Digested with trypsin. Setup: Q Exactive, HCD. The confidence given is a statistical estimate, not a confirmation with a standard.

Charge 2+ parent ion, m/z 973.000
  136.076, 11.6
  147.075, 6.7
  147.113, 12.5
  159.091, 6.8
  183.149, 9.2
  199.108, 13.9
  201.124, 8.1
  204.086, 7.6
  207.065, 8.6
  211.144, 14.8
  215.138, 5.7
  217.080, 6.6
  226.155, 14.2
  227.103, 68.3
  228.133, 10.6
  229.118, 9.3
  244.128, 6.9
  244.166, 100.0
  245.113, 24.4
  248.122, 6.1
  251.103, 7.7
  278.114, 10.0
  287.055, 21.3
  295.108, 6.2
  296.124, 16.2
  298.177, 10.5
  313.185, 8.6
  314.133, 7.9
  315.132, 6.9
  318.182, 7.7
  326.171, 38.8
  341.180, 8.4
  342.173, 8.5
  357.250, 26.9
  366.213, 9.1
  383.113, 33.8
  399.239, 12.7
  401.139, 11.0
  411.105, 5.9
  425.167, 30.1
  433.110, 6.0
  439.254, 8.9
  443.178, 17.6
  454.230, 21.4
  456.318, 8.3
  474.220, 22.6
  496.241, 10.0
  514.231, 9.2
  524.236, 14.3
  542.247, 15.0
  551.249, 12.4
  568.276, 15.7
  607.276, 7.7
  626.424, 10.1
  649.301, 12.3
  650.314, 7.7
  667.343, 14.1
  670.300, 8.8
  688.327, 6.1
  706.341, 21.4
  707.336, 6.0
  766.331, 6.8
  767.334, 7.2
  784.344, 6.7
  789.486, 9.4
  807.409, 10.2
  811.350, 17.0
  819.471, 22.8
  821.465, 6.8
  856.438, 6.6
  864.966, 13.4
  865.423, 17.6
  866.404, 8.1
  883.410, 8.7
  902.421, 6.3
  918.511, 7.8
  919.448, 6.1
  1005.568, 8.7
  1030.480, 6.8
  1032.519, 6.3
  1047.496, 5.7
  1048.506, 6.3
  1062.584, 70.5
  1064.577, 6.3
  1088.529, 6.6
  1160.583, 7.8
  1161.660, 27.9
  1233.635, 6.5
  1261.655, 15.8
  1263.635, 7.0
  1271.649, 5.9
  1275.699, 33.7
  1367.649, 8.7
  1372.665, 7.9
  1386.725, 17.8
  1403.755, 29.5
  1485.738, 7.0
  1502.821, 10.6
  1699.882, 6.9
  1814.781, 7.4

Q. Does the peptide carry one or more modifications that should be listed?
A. No reportable modification.

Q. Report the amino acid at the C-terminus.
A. Lysine, K.

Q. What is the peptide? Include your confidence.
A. ESPEVQNVGSEYGLVIPK
Assignment confidence: 0.99

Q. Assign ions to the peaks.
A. 244.166 = y2+, 1062.584 = y10+, 227.103 = internal PE, 326.171 = internal PEV, 1275.699 = y12+, 425.167 = b4-H2O+, 1403.755 = y13+, 1161.660 = y11+, 357.250 = y3+, 454.230 = internal PEVQ, 1386.725 = y13-NH3+, 443.178 = b4+, 296.124 = b3-H2O+, 568.276 = internal PEVQN, 542.247 = b5+, 211.144 = internal IP, 524.236 = b5-H2O+, 226.155 = y2-H2O+, 667.343 = internal PEVQNV, 199.108 = internal PE-CO, 864.966 = y16++, 147.113 = y1+, 136.076 = imm Y, 1502.821 = y14+, 228.133 = internal VQ, 626.424 = y6+, 789.486 = y7+, 229.118 = internal EV, 183.149 = internal IP-CO, 670.300 = b6+, 883.410 = b8+, 1005.568 = y9+, 456.318 = y4+, 866.404 = b8-NH3+, 201.124 = internal EV-CO, 314.133 = b3+, 767.334 = b7-NH3+, 244.128 = internal VGS, 766.331 = b7-H2O+, 784.344 = b7+, 217.080 = b2+, 856.438 = y16-NH3++

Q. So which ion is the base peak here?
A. The peak at m/z 244.166 is y2+: the last 2 residues (PK), charge 1+.